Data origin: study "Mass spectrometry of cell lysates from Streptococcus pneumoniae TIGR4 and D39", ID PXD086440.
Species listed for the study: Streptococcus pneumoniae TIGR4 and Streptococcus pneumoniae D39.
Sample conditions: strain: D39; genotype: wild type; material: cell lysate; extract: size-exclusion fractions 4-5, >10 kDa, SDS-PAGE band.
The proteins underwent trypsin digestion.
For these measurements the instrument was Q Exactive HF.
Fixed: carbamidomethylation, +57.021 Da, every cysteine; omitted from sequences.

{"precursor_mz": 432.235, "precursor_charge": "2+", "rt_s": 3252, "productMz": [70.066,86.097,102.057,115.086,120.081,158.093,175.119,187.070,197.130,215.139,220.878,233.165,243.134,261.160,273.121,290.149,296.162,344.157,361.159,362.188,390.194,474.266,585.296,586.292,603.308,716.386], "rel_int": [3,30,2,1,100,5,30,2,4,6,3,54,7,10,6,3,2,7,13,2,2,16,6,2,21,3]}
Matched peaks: 175.119 y1 +R; 290.149 y2 +D; 474.266 y4 +IA; 603.308 y5 +E; 716.386 y6 +L; 261.160 b2 +FL; 158.093 y1-NH3; 273.121 y2-NH3; 344.157 y3-NH3; 585.296 y5-H2O; 233.165 a2; 187.070 AD internal; 215.139 LE-CO internal; 243.134 LE internal; 86.097 L/I immonium; 102.057 E immonium; 120.081 F immonium
Candidate peptides: {"FLEIADR": 0.99}
Chemical formula: C39H62N10O12; Calculated monoisotopic mass: 862.4549 Da; Share of listed intensity explained: 91%; Cleavages seen: 5 of 6; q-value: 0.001; From protein: Dipeptidase PepV (pepV, A0A0H2ZMN4); Protein positions: 53-59; Observed mass: 862.455 Da; Residues whose order the peaks leave open: I4-A5